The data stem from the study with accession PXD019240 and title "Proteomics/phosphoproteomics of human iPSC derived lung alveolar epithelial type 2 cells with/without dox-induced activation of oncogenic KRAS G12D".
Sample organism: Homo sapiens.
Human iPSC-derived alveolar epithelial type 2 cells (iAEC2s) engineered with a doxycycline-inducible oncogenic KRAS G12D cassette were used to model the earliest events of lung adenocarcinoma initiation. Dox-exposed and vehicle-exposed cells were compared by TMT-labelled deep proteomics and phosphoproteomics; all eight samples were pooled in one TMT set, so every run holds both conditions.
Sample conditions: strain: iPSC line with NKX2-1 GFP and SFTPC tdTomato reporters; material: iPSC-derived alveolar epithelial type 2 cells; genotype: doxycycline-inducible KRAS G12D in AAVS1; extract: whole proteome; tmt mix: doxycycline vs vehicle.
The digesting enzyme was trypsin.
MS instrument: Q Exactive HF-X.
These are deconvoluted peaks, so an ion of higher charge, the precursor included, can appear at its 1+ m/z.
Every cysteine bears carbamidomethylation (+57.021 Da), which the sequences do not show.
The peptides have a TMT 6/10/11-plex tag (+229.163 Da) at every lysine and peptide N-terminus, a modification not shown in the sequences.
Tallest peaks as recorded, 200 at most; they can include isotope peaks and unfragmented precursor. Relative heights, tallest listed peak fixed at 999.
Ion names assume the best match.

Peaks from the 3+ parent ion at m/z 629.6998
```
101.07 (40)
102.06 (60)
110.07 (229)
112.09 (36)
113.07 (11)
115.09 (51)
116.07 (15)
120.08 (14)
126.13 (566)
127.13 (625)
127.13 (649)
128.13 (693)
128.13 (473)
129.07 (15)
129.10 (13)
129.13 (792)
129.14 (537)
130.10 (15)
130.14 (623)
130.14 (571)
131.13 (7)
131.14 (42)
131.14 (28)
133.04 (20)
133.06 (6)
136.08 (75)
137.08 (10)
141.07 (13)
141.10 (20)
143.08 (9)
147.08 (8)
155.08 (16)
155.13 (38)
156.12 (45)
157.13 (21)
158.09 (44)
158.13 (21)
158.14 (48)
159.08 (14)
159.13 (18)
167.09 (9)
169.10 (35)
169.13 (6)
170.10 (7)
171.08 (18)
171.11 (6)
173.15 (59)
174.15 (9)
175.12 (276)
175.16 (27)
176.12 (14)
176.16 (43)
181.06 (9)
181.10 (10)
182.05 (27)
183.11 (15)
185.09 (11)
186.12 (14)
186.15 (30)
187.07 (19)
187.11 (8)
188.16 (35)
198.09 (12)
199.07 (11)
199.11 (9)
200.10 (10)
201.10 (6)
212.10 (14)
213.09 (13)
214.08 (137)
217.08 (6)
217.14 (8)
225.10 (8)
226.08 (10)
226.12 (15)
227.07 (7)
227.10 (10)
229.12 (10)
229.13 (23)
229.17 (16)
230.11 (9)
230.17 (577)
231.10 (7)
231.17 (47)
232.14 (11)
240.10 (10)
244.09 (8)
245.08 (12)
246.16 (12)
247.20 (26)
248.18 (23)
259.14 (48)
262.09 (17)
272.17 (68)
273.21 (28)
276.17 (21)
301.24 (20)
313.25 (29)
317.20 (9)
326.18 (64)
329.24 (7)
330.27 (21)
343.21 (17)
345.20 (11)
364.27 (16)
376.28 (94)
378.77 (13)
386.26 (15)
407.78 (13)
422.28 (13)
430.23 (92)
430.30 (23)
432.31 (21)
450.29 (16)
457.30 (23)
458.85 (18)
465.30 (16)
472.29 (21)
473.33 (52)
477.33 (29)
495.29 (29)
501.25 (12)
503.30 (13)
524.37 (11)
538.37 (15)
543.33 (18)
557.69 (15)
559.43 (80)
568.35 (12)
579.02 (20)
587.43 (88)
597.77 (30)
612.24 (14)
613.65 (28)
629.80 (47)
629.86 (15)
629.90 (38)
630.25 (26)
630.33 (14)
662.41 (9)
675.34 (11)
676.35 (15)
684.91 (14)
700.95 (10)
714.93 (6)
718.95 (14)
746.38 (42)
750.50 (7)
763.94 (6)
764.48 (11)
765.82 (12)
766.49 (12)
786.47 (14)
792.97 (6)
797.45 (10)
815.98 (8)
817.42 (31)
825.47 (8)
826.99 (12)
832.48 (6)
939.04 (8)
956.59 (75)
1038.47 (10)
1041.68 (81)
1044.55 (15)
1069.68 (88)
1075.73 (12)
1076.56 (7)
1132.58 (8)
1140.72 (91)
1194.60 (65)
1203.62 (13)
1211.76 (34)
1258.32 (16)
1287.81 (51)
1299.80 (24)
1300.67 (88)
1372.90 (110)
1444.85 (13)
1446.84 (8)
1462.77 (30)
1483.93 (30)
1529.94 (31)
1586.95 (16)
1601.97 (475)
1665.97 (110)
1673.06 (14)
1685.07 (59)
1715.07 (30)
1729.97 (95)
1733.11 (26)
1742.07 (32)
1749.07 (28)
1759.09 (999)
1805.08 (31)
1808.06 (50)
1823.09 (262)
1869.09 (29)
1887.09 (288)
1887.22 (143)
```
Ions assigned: 112.09 is imm. R-NH3 | 126.13 is reporter ion | 127.13 is reporter ion | 127.13 is reporter ion | 128.13 is reporter ion | 128.13 is reporter ion | 129.13 is reporter ion | 129.14 is reporter ion | 130.14 is reporter ion | 130.14 is reporter ion | 131.13 is reporter ion | 131.14 is reporter ion | 131.14 is reporter ion | 158.09 is y_1-NH3 | 175.12 is y_1 | 176.12 is y_1 iso1 | 229.13 is y_2-NH3 | 230.17 is tag ion | 231.17 is tag ion iso1 | 246.16 is y_2 | 326.18 is y_3-NH3 | 343.21 is y_3 | 450.29 is b_5 2+ | 559.43 is a_1 | 587.43 is b_1 | 675.34 is y_7 | 676.35 is y_7 iso1 | 746.38 is y_8 | 763.94 is b_13-NH3 2+ | 817.42 is y_9 | 956.59 is b_6 | 1041.68 is a_7 | 1044.55 is y_12 | 1069.68 is b_7 | 1140.72 is b_8 | 1211.76 is b_9
Match: KPASGGLAASSSAPAR via the M+1 peak (probable, 90%)
Modified residues: only the fixed ones
Molecular formula: C75[13C]8H142N22[15N]2O25
Share of listed intensity explained: 55%
Cleavages seen: 10 of 15
Order not fixed by the main ion series: P2-S4, S10-A13